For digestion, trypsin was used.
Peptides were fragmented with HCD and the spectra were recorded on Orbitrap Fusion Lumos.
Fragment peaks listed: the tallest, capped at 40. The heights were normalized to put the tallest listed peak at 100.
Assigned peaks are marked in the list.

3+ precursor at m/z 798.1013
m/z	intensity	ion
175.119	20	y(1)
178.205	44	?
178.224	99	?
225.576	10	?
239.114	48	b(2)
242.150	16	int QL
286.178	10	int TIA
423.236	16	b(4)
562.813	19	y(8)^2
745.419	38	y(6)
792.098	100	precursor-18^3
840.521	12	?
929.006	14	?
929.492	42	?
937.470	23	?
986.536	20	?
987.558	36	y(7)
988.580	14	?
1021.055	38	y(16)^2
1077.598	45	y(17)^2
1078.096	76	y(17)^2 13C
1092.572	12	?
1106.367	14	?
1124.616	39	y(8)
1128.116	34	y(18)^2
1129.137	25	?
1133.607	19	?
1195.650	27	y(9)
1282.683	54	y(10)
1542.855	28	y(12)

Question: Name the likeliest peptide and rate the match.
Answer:
- HTIALWQFLSAHK[GG]SEQLLR [confident]

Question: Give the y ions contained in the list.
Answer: y1, y6, y7, y8, y9, y10, y12, y16, y17 and y18.

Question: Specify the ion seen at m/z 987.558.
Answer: Ion: y(7). m/z: 987.558. Corresponds to the last 7 residues (KSEQLLR), charge 1+.